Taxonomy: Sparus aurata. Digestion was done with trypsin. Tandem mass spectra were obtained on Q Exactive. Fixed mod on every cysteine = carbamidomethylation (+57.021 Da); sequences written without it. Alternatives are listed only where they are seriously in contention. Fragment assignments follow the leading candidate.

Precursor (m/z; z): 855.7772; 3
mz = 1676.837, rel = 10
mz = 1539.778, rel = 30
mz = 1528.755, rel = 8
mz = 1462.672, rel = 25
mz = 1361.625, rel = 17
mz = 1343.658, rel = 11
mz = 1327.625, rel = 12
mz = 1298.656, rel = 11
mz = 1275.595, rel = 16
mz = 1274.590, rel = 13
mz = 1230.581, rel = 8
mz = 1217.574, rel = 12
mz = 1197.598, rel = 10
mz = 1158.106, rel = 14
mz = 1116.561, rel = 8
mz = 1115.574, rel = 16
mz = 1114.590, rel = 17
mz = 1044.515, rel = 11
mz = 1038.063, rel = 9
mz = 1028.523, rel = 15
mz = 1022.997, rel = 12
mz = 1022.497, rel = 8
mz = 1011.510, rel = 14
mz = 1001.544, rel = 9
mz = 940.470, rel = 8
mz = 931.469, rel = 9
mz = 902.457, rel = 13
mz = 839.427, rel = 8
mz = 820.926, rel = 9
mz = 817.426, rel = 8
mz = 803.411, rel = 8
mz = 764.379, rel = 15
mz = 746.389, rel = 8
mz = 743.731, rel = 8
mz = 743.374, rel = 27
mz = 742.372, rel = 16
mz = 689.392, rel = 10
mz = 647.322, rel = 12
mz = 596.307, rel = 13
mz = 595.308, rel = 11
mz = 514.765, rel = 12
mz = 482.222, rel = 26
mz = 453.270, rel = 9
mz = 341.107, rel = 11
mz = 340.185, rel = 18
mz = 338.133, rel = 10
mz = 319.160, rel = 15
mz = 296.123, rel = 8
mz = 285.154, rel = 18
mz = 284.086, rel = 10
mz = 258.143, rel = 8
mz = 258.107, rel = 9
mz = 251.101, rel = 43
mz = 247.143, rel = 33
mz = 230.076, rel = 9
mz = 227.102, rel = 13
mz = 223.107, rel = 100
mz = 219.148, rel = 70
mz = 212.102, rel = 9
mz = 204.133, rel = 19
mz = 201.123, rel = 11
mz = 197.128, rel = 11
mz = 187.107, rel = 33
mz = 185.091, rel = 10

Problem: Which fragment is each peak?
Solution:
223.107  a2
251.101  b2
258.143  y2-H2O
285.154  int(NAV)
338.133  b3
340.185  int(PEL)
453.270  int(PELI)
514.765  y9²⁺
647.322  y5
689.392  int(PELIVH)
746.389  y6
817.426  y7
931.469  y8
1001.544  y18²⁺
1028.523  y9
1114.590  y20²⁺
1158.106  y21²⁺
1230.581  y11
1343.658  y12
1539.778  y14
1676.837  y15

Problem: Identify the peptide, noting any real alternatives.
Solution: {"SYSPELIVHPVLDSPNAVEEIEK": "firm"}

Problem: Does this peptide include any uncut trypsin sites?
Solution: The peptide contains none.

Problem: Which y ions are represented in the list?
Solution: y5, y6, y7, y8, y9, y11, y12, y14, y15, y18, y20 and y21.